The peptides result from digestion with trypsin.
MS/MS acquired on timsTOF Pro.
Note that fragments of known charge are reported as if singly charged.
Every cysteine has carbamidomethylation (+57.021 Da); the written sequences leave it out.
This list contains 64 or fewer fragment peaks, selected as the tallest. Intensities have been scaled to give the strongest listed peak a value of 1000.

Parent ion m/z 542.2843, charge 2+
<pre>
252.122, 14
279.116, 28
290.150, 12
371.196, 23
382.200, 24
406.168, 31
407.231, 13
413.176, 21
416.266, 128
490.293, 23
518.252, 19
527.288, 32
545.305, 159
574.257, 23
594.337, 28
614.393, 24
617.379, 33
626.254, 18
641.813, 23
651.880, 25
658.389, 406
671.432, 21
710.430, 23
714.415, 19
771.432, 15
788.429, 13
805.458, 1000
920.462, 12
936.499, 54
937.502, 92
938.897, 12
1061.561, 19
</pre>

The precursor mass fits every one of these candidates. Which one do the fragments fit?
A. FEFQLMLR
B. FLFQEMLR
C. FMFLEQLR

Best fit: C
The counts of b and y ions that match are 1 for A, 1 for B and 6 for C.

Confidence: 99%
Fragment ions: 279.12 -> b2+, 371.20 -> int. LEQ, 416.27 -> y3+, 545.31 -> y4+, 658.39 -> y5+, 788.43 -> y6-NH3+, 805.46 -> y6+, 936.50 -> y7+